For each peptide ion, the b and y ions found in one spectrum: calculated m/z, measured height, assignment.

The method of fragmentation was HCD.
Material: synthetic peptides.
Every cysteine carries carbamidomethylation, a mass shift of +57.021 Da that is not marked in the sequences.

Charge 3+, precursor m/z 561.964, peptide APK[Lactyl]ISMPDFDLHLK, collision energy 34
147.113 ... 28.5 y1;
169.097 ... 11.1 b2;
260.197 ... 30.5 y2;
369.213 ... 100.0 b3;
386.721 ... 13.5 y6 2+;
397.256 ... 52.3 y3;
482.297 ... 47.0 b4;
492.761 ... 62.3 y8 2+;
510.340 ... 55.8 y4;
569.329 ... 84.6 b5;
625.367 ... 53.6 y5;
700.370 ... 30.4 b6;
772.435 ... 72.9 y6;
887.462 ... 84.1 y7;
912.450 ... 8.1 b8;
984.515 ... 99.3 y8;
1202.587 ... 9.0 y10

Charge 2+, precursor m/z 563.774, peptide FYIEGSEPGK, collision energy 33
147.113 ... 17.6 y1;
204.134 ... 6.4 y2;
301.187 ... 100.0 y3;
311.139 ... 47.5 b2;
408.709 ... 2.1 y8 2+;
424.223 ... 2.9 b3;
430.230 ... 3.7 y4;
517.262 ... 3.9 y5;
574.283 ... 33.1 y6;
703.326 ... 52.7 y7;
816.410 ... 68.9 y8;
979.473 ... 11.0 y9

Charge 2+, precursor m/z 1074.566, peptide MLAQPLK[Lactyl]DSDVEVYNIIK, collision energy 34
147.113 ... 15.6 y1;
245.132 ... 100.0 b2;
260.197 ... 15.4 y2;
316.169 ... 39.0 b3;
487.324 ... 18.6 y4;
650.387 ... 27.4 y5;
852.956 ... 13.2 y14 2+;
977.567 ... 22.5 y8;
1179.626 ... 25.6 y10;
1294.652 ... 37.8 y11;
1494.769 ... 21.0 y12;
1704.905 ... 35.4 y14

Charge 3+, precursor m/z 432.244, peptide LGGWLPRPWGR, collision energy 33
171.113 ... 10.0 b2;
175.119 ... 14.9 y1;
258.140 ... 2.9 y4 2+;
384.717 ... 16.1 y6 2+;
414.214 ... 3.1 b4;
441.259 ... 10.9 y7 2+;
515.273 ... 15.7 y4;
534.299 ... 3.7 y8 2+;
562.809 ... 26.8 y9 2+;
591.320 ... 100.0 y10 2+;
768.426 ... 4.8 y6

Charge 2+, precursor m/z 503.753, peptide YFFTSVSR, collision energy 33
175.119 ... 10.5 y1;
262.151 ... 3.4 y2;
311.139 ... 14.8 b2;
348.687 ... 0.1 y6 2+;
361.219 ... 5.3 y3;
696.367 ... 100.0 y6;
832.388 ... 0.3 b7;
843.436 ... 23.0 y7

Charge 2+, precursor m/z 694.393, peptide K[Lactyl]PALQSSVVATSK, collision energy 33
147.113 ... 19.1 y1;
234.145 ... 33.7 y2;
298.176 ... 32.5 b2;
335.193 ... 31.2 y3;
369.213 ... 100.0 b3;
392.714 ... 0.6 b7 2+;
406.230 ... 36.9 y4;
442.248 ... 1.5 b8 2+;
453.748 ... 1.9 y9 2+;
482.297 ... 23.2 b4;
491.782 ... 3.7 b9 2+;
505.298 ... 25.5 y5;
510.290 ... 2.1 y10 2+;
545.809 ... 0.5 y11 2+;
577.824 ... 1.2 b11 2+;
594.335 ... 72.4 y12 2+;
604.366 ... 9.1 y6;
610.356 ... 12.5 b5;
691.398 ... 16.9 y7;
697.388 ... 4.0 b6;
778.430 ... 57.6 y8;
784.420 ... 8.3 b7;
883.488 ... 18.7 b8;
906.489 ... 55.7 y9;
982.557 ... 10.7 b9;
1019.573 ... 51.1 y10;
1053.594 ... 5.0 b10;
1090.610 ... 56.2 y11;
1154.642 ... 0.7 b11;
1187.663 ... 51.1 y12

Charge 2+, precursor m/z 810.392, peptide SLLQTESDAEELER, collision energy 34
175.119 ... 63.4 y1;
201.123 ... 53.7 b2;
304.162 ... 7.5 y2;
314.207 ... 16.6 b3;
417.246 ... 10.3 y3;
546.288 ... 9.3 y4;
675.331 ... 11.7 y5;
746.368 ... 37.3 y6;
861.395 ... 16.8 y7;
945.452 ... 15.6 b9;
948.427 ... 51.1 y8;
1077.469 ... 38.1 y9;
1178.517 ... 100.0 y10;
1306.576 ... 29.8 y11;
1419.660 ... 9.3 y12

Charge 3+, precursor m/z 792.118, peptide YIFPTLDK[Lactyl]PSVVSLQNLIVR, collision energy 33
175.119 ... 19.6 y1;
274.187 ... 15.3 y2;
277.155 ... 48.2 b2;
387.271 ... 15.0 y3;
424.223 ... 10.0 b3;
500.355 ... 10.0 y4;
525.779 ... 1.3 b8 2+;
614.398 ... 32.7 y5;
617.821 ... 1.8 b10 2+;
622.324 ... 2.4 b5;
735.408 ... 5.1 b6;
742.457 ... 54.4 y6;
850.435 ... 4.5 b7;
855.541 ... 28.1 y7;
942.573 ... 100.0 y8;
1041.641 ... 61.8 y9;
1050.551 ... 20.6 b8;
1140.710 ... 12.4 y10;
1227.742 ... 9.3 y11;
1234.635 ... 5.0 b10;
1324.795 ... 39.1 y12;
1333.704 ... 4.6 b11;
1524.911 ... 2.2 y13;
1639.938 ... 2.4 y14

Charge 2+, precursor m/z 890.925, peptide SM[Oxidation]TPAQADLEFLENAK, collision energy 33
147.113 ... 12.7 y1;
218.150 ... 14.1 y2;
235.075 ... 100.0 b2;
332.193 ... 37.6 y3;
336.122 ... 45.2 b3;
461.235 ... 33.1 y4;
504.212 ... 1.5 b5;
574.320 ... 28.4 y5;
639.322 ... 2.3 y11 2+;
703.308 ... 2.3 b7;
721.388 ... 37.9 y6;
723.367 ... 20.8 y13 2+;
773.891 ... 5.6 y14 2+;
850.430 ... 29.5 y7;
963.515 ... 33.5 y8;
1078.542 ... 40.1 y9;
1149.579 ... 55.0 y10;
1277.637 ... 38.7 y11;
1348.674 ... 21.0 y12;
1445.727 ... 55.9 y13;
1546.775 ... 9.6 y14

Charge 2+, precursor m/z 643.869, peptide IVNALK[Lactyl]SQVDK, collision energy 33
147.113 ... 8.2 y1;
213.160 ... 35.8 b2;
262.140 ... 15.4 y2;
327.203 ... 25.1 b3;
361.208 ... 9.3 y3;
398.240 ... 17.1 b4;
445.253 ... 6.2 y7 2+;
489.267 ... 9.2 y4;
511.324 ... 2.0 b5;
576.299 ... 50.2 y5;
711.440 ... 1.5 b6;
776.415 ... 63.0 y6;
889.499 ... 47.5 y7;
960.536 ... 36.1 y8;
1074.579 ... 100.0 y9;
1173.647 ... 15.2 y10